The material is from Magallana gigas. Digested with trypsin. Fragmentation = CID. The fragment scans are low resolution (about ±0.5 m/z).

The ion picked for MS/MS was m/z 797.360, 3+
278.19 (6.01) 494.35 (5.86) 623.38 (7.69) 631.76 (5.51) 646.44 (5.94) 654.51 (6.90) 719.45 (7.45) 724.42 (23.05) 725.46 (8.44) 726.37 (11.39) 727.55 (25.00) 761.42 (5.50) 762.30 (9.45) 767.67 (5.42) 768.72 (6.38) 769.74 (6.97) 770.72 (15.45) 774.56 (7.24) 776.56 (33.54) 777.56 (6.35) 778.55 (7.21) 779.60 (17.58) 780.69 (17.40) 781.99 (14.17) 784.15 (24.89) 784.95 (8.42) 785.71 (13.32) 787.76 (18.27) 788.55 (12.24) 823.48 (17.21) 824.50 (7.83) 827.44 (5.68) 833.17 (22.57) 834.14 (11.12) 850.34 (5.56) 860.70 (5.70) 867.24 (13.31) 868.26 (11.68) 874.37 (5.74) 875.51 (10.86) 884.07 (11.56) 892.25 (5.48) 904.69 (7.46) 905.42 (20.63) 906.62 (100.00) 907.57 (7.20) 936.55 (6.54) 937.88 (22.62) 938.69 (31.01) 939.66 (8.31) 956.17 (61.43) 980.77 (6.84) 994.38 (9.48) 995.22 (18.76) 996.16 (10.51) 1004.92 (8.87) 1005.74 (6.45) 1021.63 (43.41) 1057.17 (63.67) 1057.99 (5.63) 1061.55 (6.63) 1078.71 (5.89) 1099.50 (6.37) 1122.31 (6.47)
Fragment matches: 654.51 y12++; 776.56 y14++; 833.17 y15++; 906.62 y16++; 956.17 y17++; 1021.63 y18++; 1057.17 y19++; 278.19 b2; 726.37 b6 or b12++
Peptide call: YNAMVFIDEC(+71.04)HGTGFFGPTGR, probability 65%